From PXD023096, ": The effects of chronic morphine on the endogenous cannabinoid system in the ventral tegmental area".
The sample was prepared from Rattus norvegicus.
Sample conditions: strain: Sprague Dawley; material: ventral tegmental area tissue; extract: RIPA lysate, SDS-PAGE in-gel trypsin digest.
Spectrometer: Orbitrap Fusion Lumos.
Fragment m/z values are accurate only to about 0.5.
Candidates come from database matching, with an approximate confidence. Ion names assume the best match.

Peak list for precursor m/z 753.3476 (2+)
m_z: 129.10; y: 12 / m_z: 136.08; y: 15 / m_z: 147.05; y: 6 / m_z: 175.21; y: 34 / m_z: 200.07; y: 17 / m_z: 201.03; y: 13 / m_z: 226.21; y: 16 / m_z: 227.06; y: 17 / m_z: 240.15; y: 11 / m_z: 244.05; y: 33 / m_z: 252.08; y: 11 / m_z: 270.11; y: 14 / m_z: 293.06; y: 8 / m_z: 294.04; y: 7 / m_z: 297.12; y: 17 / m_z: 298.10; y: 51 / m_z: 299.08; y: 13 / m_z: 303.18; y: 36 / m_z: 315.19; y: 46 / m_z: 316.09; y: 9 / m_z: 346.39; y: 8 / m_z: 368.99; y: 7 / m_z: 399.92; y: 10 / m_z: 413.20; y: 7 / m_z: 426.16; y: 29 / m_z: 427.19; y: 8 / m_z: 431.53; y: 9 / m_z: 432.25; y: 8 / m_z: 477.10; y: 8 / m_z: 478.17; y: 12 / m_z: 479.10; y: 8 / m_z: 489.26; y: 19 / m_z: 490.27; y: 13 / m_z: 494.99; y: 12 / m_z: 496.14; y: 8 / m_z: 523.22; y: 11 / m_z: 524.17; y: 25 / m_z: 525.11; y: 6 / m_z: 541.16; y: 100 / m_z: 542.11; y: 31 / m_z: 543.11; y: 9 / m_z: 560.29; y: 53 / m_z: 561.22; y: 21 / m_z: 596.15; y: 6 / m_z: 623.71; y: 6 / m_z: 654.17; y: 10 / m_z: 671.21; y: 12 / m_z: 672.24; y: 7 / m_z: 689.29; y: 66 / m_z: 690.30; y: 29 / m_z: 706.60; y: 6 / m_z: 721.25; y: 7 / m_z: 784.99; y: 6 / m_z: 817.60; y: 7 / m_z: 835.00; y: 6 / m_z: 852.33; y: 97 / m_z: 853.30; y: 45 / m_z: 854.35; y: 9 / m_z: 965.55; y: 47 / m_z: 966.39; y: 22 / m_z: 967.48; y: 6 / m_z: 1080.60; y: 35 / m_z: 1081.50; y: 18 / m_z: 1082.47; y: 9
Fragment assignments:
175.21 → y1 +R
303.18 → y2 +K
432.25 → y3 +E
489.26 → y4 +G
560.29 → y5 +A
689.29 → y6 +E
852.33 → y7 +Y
965.55 → y8 +L
1080.60 → y9 +D
227.06 → b2 +(-nh3)-QD
298.10 → b3 +A
426.16 → b4 +Q
541.16 → b5 +D
654.17 → b6 +L
523.22 → b5-H2O
524.17 → b5-NH3
270.11 → a3
136.08 → immonium Y
427.19 → b4 13C
525.11 → b5-NH3 13C
542.11 → b5 13C
561.22 → y5 13C
690.30 → y6 13C
853.30 → y7 13C
966.39 → y8 13C
1081.50 → y9 13C
Proposed sequence: (-nh3)-QDAQDLYEAGEKR
ID confidence: firm
Chemical formula: C63H96N18O25; Monoisotopic mass: 1504.6794 Da; Mass error: +0.8 ppm; Intensity explained: 67%; Backbone bonds with an ion: 11 of 12; Protein match: Annexin A4 (Anxa4, P55260); Species: Rattus norvegicus